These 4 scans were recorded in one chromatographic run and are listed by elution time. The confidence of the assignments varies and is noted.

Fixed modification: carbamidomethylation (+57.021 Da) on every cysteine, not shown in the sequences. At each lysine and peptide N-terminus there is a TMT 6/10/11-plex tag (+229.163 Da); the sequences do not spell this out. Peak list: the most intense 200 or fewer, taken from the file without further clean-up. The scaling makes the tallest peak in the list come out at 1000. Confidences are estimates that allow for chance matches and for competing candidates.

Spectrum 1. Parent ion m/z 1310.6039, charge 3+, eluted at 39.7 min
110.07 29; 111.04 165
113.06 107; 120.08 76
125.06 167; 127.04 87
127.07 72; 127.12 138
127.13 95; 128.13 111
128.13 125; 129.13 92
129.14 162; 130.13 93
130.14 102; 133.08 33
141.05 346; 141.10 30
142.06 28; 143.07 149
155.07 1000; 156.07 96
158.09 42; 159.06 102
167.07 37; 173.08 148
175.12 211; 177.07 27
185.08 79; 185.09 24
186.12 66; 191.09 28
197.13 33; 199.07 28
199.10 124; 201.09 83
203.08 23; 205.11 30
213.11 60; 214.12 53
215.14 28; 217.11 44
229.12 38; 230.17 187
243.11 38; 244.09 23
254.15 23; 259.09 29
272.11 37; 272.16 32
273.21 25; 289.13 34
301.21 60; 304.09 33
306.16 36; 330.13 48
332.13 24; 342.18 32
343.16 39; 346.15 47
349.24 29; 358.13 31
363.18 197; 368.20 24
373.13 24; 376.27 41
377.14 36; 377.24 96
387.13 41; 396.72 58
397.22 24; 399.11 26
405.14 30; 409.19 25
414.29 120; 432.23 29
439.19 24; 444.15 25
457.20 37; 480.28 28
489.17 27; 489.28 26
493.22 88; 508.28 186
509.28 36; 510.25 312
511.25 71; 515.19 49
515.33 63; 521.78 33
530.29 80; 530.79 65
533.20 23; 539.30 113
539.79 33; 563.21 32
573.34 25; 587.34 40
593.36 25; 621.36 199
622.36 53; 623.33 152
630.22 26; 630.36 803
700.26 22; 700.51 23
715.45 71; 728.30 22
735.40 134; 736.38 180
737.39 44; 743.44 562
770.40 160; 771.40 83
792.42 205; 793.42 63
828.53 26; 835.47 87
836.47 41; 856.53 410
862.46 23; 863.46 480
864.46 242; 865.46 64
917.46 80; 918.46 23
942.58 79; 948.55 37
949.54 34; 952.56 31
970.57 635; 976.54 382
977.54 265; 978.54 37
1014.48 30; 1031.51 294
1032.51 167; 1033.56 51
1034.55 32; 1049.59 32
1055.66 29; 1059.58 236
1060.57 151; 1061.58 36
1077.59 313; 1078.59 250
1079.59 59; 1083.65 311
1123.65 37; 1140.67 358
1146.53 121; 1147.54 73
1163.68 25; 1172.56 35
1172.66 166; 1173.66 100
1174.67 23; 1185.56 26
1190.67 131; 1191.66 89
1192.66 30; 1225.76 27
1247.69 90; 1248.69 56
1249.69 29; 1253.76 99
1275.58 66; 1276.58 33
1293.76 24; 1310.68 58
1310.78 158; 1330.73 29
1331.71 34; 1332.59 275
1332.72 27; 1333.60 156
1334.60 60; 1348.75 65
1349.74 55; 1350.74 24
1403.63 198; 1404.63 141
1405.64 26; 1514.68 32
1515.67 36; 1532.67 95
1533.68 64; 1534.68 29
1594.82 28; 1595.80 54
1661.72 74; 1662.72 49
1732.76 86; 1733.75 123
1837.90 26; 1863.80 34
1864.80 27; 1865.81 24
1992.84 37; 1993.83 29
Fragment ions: 175.12 y1 | 306.16 y2 | 363.18 y3 | 510.25 y4 | 623.33 y5 | 770.40 y6 | 917.46 y7 | 1031.51 y8 | 1146.53 y9 | 1275.58 y10 | 1332.59 y11 | 1403.63 y12 | 1532.67 y13 | 1661.72 y14 | 1732.76 y15 | 1863.80 y16 | 1992.84 y17 | 377.24 b1 | 508.28 b2 | 621.36 b3 | 735.40 b4 | 792.42 b5 | 863.46 b6 | 976.54 b7 | 1077.59 b8 | 1190.67 b9 | 1247.69 b10 | 1348.75 b11 | 1594.82 b13 | 158.09 y1-NH3 | 289.13 y2-NH3 | 346.15 y3-NH3 | 493.22 y4-NH3 | 1014.48 y8-NH3 | 1514.68 y13-H2O | 1059.58 b8-H2O | 1172.66 b9-H2O | 1330.73 b11-H2O | 1331.71 b11-NH3 | 349.24 a1 | 480.28 a2 | 593.36 a3 | 835.47 a6 | 948.55 a7 | 1049.59 a8 | 186.12 int(NV-CO) | 197.13 int(LT-H2O) | 201.09 int(AE) | 203.08 int(MA) | 214.12 int(NV) | 215.14 int(LT) | 229.12 int(VE) | 243.11 int(NGA) | 244.09 int(DGA) | 254.15 int(TIG-H2O) | 259.09 int(EE) | 272.16 int(TIG) | 304.09 int(MDG) | 330.13 int(AEE) | 332.13 int(EMA) | 342.18 int(GANV) | 343.16 int(NVE) | 358.13 int(DGAN) | 373.13 int(AGED) | 377.14 int(DNF) | 405.14 int(GTMD) | 409.19 int(NFF) | 120.08 immonium F | 230.17 cleaved tag | 127.12 tag reporter | 127.13 tag reporter | 128.13 tag reporter | 128.13 tag reporter | 129.13 tag reporter | 129.14 tag reporter | 130.13 tag reporter | 130.14 tag reporter | 509.28 b2 iso1 | 511.25 y4 iso1 | 622.36 b3 iso1 | 771.40 y6 iso1 | 793.42 b5 iso1 | 836.47 a6 iso1 | 864.46 b6 iso1 | 865.46 b6 iso2 | 918.46 y7 iso1 | 977.54 b7 iso1 | 978.54 b7 iso2 | 1032.51 y8 iso1 | 1060.57 b8-H2O iso1 | 1061.58 b8-H2O iso2 | 1078.59 b8 iso1 | 1079.59 b8 iso2 | 1147.54 y9 iso1 | 1173.66 b9-H2O iso1 | 1174.67 b9-H2O iso2 | 1248.69 b10 iso1 | 1249.69 b10 iso2 | 1276.58 y10 iso1 | 1332.72 b11-NH3 iso1 | 1333.60 y11 iso1 | 1334.60 y11 iso2 | 1349.74 b11 iso1 | 1350.74 b11 iso2 | 1404.63 y12 iso1 | 1405.64 y12 iso2 | 1515.67 y13-H2O iso1 | 1533.68 y13 iso1 | 1534.68 y13 iso2 | 1662.72 y14 iso1 | 1733.75 y15 iso1 | 1864.80 y16 iso1 | 1865.81 y16 iso2
Match: FMLNGALTIGTMDGANVEMAEEAGEDNFFIFGMR isolated at M+2 - 0.70; else FMLNGALTIGTMDGAN(+0.98)VEMAEEAGEDNFFIFGMR isolated at M+1 - 0.25
The 1 Da shift has two readings: isotope or deamidation.

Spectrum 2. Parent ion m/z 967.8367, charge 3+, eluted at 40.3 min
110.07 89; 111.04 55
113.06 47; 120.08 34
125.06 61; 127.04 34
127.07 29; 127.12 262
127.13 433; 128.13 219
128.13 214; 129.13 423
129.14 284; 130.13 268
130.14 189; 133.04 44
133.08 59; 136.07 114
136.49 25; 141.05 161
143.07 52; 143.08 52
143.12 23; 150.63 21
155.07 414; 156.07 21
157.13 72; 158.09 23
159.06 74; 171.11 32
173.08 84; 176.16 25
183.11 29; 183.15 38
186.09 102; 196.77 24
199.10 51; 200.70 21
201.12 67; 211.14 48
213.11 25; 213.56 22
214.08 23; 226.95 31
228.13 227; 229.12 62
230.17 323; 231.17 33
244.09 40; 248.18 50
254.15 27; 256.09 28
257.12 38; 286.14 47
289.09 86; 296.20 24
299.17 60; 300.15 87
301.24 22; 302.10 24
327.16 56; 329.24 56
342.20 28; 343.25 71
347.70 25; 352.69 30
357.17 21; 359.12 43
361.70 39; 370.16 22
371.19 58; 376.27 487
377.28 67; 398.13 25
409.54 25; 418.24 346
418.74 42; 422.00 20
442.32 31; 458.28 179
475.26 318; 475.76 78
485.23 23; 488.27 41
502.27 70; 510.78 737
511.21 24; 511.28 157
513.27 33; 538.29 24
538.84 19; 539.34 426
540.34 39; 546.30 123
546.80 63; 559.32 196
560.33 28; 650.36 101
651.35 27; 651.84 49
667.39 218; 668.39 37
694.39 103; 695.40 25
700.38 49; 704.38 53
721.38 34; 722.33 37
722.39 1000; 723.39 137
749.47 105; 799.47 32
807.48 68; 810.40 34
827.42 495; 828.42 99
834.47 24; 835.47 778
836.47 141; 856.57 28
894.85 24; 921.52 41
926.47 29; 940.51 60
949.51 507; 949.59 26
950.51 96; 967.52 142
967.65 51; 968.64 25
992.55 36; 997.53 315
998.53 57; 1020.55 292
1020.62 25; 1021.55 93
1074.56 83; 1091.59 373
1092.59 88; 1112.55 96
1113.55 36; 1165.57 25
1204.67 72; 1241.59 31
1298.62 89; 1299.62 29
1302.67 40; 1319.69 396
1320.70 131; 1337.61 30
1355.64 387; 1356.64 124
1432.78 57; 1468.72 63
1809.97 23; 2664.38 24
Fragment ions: 376.27 y1 | 539.34 y2 | 667.39 y3 | 827.42 y4 | 940.51 y5 | 997.53 y6 | 1112.55 y7 | 1241.59 y8 | 1298.62 y9 | 1355.64 y10 | 1468.72 y11 | 343.25 b1 | 458.28 b2 | 559.32 b3 | 722.39 b4 | 835.47 b5 | 949.51 b6 | 1020.55 b7 | 1091.59 b8 | 1204.67 b9 | 1319.69 b10 | 1432.78 b11 | 650.36 y3-NH3 | 810.40 y4-NH3 | 1337.61 y10-H2O | 704.38 b4-H2O | 1074.56 b8-NH3 | 1302.67 b10-NH3 | 694.39 a4 | 807.48 a5 | 921.52 a6 | 992.55 a7 | 143.08 int(AA) | 143.12 int(LG-CO) | 158.09 int(NA-CO) | 171.11 int(LG) | 186.09 int(NA) | 201.12 int(LD-CO) | 228.13 int(LN) | 229.12 int(LD) | 244.09 int(GGE) | 257.12 int(NAA) | 286.14 int(DGL) | 289.09 int(CQ) | 299.17 int(LNA) | 300.15 int(ALD) | 302.10 int(GED) | 342.20 int(LDL) | 357.17 int(LGGE) | 359.12 int(GGED) | 371.19 int(AALD) | 133.04 immonium C(cam) | 136.07 immonium Y | 230.17 cleaved tag | 127.12 tag reporter | 127.13 tag reporter | 128.13 tag reporter | 128.13 tag reporter | 129.13 tag reporter | 129.14 tag reporter | 130.13 tag reporter | 130.14 tag reporter | 231.17 cleaved tag iso1 | 377.28 y1 iso1 | 540.34 y2 iso1 | 560.33 b3 iso1 | 668.39 y3 iso1 | 695.40 a4 iso1 | 723.39 b4 iso1 | 828.42 y4 iso1 | 836.47 b5 iso1 | 950.51 b6 iso1 | 998.53 y6 iso1 | 1021.55 b7 iso1 | 1092.59 b8 iso1 | 1113.55 y7 iso1 | 1299.62 y9 iso1 | 1320.70 b10 iso1 | 1356.64 y10 iso1
Match: IDTYLNAALDLLGGEDGLCQYK isolated at M+1 - 0.99

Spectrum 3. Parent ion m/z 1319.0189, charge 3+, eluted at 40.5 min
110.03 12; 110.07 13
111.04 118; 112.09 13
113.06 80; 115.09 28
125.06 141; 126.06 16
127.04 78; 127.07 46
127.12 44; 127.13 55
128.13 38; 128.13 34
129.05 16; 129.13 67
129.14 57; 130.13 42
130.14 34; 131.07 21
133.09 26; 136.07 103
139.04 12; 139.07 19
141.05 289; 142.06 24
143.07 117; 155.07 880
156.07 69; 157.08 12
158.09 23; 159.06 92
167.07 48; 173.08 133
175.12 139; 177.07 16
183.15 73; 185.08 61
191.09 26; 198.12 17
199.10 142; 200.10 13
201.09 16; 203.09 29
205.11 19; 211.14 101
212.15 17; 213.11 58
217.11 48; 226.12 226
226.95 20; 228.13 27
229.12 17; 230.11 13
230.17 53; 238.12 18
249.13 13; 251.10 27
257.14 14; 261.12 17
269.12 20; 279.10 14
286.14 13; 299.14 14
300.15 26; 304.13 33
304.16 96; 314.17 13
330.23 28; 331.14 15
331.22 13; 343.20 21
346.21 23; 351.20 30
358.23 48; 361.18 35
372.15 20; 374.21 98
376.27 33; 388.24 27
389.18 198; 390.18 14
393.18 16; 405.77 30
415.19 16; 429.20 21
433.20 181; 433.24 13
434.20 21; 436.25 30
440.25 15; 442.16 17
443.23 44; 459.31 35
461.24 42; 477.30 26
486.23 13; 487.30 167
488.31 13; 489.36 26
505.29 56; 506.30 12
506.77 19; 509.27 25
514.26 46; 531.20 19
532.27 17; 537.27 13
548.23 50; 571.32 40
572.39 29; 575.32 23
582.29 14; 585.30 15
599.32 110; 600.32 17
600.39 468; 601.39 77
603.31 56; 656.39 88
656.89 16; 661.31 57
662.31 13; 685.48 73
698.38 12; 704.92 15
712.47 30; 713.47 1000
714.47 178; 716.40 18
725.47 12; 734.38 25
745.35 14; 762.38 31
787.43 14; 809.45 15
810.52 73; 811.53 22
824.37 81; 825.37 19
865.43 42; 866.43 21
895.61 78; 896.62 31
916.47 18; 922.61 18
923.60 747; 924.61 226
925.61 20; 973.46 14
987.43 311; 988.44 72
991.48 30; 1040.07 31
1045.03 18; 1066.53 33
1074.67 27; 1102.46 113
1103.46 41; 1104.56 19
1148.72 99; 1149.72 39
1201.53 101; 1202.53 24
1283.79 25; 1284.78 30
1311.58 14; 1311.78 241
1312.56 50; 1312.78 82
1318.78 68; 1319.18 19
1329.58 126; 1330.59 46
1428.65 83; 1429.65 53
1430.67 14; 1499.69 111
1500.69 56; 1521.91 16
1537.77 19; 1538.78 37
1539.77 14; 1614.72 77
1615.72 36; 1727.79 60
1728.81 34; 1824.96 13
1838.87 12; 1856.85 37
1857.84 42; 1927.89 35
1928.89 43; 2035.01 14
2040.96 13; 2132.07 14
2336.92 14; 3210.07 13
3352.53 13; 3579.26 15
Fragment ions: 175.12 y1 | 304.16 y2 | 433.20 y3 | 217.11 y3^2 | 548.23 y4 | 661.31 y5 | 824.37 y6 | 987.43 y7 | 1102.46 y8 | 1201.53 y9 | 1329.58 y10 | 1428.65 y11 | 1499.69 y12 | 1614.72 y13 | 1727.79 y14 | 1856.85 y15 | 1927.89 y16 | 2040.96 y17 | 331.22 b1 | 388.24 b2 | 487.30 b3 | 600.39 b4 | 713.47 b5 | 810.52 b6 | 923.60 b7 | 1148.72 b9 | 1311.78 b10 | 1521.91 b12 | 158.09 y1-NH3 | 415.19 y3-H2O | 531.20 y4-NH3 | 1311.58 y10-H2O | 1312.56 y10-NH3 | 459.31 a3 | 572.39 a4 | 685.48 a5 | 895.61 a7 | 1283.79 a10 | 183.15 int(IP-CO) | 198.12 int(PQ-CO) | 201.09 int(AE) | 211.14 int(IP) | 226.12 int(PQ) | 228.13 int(VQ) | 229.12 int(LD) | 230.11 int(SAA) | 251.10 int(YS) | 261.12 int(YP) | 279.10 int(DY) | 286.14 int(DAV) | 300.15 int(LDA) | 314.17 int(LAE) | 343.20 int(SAAL) | 374.21 int(YPL) | 389.18 int(PQY) | 393.18 int(YSAA) | 429.20 int(AELD) | 436.25 int(PIPQ) | 442.16 int(DYY) | 461.24 int(PLYS) | 486.23 int(PQYP) | 532.27 int(PLYSA) | 537.27 int(YPLY) | 599.32 int(PIPQY) | 603.31 int(PLYSAA) | 762.38 int(PQYPLY) | 112.09 immonium R-NH3 | 136.07 immonium Y | 230.17 cleaved tag | 127.12 tag reporter | 127.13 tag reporter | 128.13 tag reporter | 128.13 tag reporter | 129.13 tag reporter | 129.14 tag reporter | 130.13 tag reporter | 130.14 tag reporter | 212.15 int(IP) iso1 | 390.18 int(PQY) iso1 | 434.20 y3 iso1 | 488.31 b3 iso1 | 600.32 int(PIPQY) iso1 | 601.39 b4 iso1 | 662.31 y5 iso1 | 714.47 b5 iso1 | 811.53 b6 iso1 | 825.37 y6 iso1 | 896.62 a7 iso1 | 924.61 b7 iso1 | 925.61 b7 iso2 | 988.44 y7 iso1 | 1103.46 y8 iso1 | 1149.72 b9 iso1 | 1202.53 y9 iso1 | 1284.78 a10 iso1 | 1312.78 b10 iso1 | 1330.59 y10 iso1 | 1429.65 y11 iso1 | 1430.67 y11 iso2 | 1500.69 y12 iso1 | 1615.72 y13 iso1 | 1728.81 y14 iso1 | 1857.84 y15 iso1 | 1928.89 y16 iso1
Match: TGVLIPIPQYPLYSAALAELDAVQVDYYLDEER isolated at M+1 - 0.99

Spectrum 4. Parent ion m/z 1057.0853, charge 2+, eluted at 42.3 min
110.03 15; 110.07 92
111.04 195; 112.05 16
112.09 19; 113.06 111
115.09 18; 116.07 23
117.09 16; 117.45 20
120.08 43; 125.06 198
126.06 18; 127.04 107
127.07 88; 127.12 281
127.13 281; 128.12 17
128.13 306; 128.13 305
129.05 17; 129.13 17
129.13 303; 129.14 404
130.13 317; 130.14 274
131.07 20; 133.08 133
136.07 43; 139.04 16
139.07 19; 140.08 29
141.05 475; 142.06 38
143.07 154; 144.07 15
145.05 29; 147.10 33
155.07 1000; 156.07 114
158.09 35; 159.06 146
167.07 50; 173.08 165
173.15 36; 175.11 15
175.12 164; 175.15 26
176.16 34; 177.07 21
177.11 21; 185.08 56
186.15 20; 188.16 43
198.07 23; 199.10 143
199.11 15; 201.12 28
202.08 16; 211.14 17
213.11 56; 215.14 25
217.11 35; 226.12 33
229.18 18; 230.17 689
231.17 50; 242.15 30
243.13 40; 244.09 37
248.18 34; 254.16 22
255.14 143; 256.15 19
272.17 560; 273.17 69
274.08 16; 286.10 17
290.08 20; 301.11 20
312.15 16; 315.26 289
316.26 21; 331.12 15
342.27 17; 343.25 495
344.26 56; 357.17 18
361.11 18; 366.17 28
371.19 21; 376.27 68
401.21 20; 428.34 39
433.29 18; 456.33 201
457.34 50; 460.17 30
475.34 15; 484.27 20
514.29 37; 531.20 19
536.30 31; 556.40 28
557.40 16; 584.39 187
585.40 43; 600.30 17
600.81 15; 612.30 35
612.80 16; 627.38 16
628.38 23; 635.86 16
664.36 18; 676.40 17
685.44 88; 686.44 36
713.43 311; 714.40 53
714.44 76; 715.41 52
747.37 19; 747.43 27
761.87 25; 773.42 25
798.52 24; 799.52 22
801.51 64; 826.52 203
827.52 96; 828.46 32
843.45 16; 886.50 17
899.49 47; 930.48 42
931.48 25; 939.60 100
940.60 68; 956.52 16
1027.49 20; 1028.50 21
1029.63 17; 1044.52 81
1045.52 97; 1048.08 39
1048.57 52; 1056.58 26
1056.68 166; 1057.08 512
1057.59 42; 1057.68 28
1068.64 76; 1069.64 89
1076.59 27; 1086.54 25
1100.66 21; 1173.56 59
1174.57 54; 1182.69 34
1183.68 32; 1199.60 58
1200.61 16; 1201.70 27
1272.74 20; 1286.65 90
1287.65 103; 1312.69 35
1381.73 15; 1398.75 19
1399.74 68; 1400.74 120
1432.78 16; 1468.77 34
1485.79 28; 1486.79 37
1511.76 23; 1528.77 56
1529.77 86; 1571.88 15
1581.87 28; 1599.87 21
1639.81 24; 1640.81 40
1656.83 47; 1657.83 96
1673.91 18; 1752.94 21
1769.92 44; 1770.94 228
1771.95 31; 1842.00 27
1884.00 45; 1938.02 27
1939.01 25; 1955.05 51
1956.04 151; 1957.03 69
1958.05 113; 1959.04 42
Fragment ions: 175.12 y1 | 272.17 y2 | 401.21 y3 | 514.29 y4 | 627.38 y5 | 714.40 y6 | 843.45 y7 | 930.48 y8 | 1044.52 y9 | 1173.56 y10 | 1286.65 y11 | 1399.74 y12 | 1528.77 y13 | 1656.83 y14 | 1769.92 y15 | 343.25 b1 | 456.33 b2 | 584.39 b3 | 713.43 b4 | 826.52 b5 | 939.60 b6 | 1068.64 b7 | 1182.69 b8 | 1398.75 b10 | 1485.79 b11 | 158.09 y1-NH3 | 254.16 y2-H2O | 255.14 y2-NH3 | 1027.49 y9-NH3 | 1639.81 y14-NH3 | 1381.73 b10-NH3 | 1468.77 b11-NH3 | 315.26 a1 | 428.34 a2 | 556.40 a3 | 685.44 a4 | 798.52 a5 | 1056.58 precursor^2 | 331.12 int(ENS) | 357.17 int(LEN) | 371.19 int(LQE) | 484.27 int(LQEI) | 112.09 immonium R-NH3 | 230.17 cleaved tag | 127.12 tag reporter | 127.13 tag reporter | 128.12 tag reporter | 128.13 tag reporter | 128.13 tag reporter | 129.13 tag reporter | 129.13 tag reporter | 129.14 tag reporter | 130.13 tag reporter | 130.14 tag reporter | 231.17 cleaved tag iso1 | 256.15 y2-NH3 iso1 | 273.17 y2 iso1 | 316.26 a1 iso1 | 344.26 b1 iso1 | 457.34 b2 iso1 | 557.40 a3 iso1 | 585.40 b3 iso1 | 628.38 y5 iso1 | 686.44 a4 iso1 | 714.44 b4 iso1 | 715.41 y6 iso1 | 799.52 a5 iso1 | 827.52 b5 iso1 | 931.48 y8 iso1 | 940.60 b6 iso1 | 1028.50 y9-NH3 iso1 | 1045.52 y9 iso1 | 1057.08 precursor^2 iso1 | 1057.59 precursor^2 iso2 | 1069.64 b7 iso1 | 1174.57 y10 iso1 | 1183.68 b8 iso1 | 1287.65 y11 iso1 | 1400.74 y12 iso1 | 1486.79 b11 iso1 | 1529.77 y13 iso1 | 1640.81 y14-NH3 iso1 | 1657.83 y14 iso1 | 1770.94 y15 iso1 | 1771.95 y15 iso2
Match: LLQEILENSESLLEPR isolated at M+1 - 0.99

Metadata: For digestion, trypsin was used. These are HCD spectra.